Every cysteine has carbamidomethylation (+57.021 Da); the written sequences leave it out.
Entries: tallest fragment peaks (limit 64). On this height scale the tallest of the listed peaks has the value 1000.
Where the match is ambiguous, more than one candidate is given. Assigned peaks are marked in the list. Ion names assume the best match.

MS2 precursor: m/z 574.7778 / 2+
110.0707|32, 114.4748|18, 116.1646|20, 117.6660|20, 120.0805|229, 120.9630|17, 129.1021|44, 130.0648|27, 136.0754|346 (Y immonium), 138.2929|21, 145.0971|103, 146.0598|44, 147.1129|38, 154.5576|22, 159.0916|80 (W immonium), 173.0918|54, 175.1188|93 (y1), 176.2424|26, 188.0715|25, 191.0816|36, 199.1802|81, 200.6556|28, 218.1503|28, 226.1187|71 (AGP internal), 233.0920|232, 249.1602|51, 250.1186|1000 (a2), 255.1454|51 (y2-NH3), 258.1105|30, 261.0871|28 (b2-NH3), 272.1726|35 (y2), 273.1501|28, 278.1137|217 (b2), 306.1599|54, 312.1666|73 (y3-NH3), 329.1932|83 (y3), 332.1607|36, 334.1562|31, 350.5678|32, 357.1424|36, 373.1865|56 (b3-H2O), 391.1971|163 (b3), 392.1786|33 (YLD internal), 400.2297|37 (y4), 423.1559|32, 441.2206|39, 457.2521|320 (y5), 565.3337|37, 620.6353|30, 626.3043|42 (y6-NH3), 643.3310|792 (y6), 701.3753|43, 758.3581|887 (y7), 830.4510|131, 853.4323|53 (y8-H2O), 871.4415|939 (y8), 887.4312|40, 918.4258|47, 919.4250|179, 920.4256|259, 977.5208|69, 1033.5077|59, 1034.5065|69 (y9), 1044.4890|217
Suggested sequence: NYLDWGAGPR [0.99]
Modifications: none | Intensity explained: 68% | Cleavages seen: 9 of 9 | Species: Flavobacterium johnsoniae | Observed mass: 1147.541 Da

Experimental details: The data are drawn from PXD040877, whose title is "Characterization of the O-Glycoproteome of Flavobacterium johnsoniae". Derived from Flavobacterium johnsoniae UW101. Recorded for this sample: strain: UW101; extract: SDS-PAGE gel bands, trypsin digest. Enzymatic digestion was performed using trypsin. Mass spectrometer: Orbitrap Fusion Lumos.